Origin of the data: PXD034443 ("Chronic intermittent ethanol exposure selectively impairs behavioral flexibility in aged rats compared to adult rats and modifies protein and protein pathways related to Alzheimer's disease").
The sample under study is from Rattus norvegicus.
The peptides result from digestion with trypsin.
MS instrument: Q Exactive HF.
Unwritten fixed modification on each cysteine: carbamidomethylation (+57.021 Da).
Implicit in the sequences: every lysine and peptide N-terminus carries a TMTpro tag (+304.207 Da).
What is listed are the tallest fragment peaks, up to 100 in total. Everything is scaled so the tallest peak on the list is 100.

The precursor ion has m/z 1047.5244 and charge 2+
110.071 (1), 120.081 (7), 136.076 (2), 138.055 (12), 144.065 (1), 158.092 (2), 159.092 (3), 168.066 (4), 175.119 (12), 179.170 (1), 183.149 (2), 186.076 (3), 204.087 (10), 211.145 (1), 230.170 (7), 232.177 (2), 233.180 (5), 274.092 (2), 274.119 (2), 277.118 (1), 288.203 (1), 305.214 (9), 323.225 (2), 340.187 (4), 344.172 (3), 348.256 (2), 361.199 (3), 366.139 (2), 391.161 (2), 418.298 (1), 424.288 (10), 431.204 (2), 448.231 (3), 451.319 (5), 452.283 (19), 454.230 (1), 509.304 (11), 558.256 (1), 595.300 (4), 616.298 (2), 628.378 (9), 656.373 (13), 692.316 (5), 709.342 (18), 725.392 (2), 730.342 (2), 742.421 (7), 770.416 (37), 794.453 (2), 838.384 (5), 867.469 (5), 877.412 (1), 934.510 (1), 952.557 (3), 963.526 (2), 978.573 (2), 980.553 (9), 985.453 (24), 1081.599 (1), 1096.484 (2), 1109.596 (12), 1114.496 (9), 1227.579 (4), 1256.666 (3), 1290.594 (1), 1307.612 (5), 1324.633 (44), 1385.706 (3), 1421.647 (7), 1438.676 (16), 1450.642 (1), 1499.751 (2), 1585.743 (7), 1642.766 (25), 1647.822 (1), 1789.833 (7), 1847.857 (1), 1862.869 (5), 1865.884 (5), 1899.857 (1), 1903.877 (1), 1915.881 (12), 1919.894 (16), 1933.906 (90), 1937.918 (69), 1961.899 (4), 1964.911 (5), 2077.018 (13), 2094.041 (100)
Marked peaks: imm F at 120.081, y1-17 at 158.092, imm W at 159.092, y1 at 175.119, internal-PL-28 at 183.149, internal-PL at 211.145, internal-SW at 274.119, internal-EF at 277.118, whole tag at 305.214, internal-PLE at 340.187, y2-17 at 344.172, y2 at 361.199, internal-FEN at 391.161, a1 at 424.288, y3-17 at 431.204, y3 at 448.231, b1 at 452.283, internal-NPLE at 454.230, b2 at 509.304, y4 at 595.300, internal-PLEFE at 616.298, a3 at 628.378, b3 at 656.373, y5-17 at 692.316, y5 at 709.342, internal-PLEFEN at 730.342, a4 at 742.421, b4 at 770.416, y6 at 838.384, b5 at 867.469, a6 at 952.557, b6-17 at 963.526, b6 at 980.553, y7 at 985.453, a7 at 1081.599, y8-18 at 1096.484, b7 at 1109.596, y8 at 1114.496, y9 at 1227.579, b8 at 1256.666, y10-17 at 1307.612, y10 at 1324.633, b9 at 1385.706, y11-17 at 1421.647, y11 at 1438.676, b10 at 1499.751, y12 at 1585.743, y13 at 1642.766, parent at 2094.041
Sequence: FGFNPLEFENFSWR (firm, 99%)
Modifications: only the fixed ones
Share of listed intensity explained: 61%
Neutral mass: 2093.034 Da
Residues the ladder does not order: none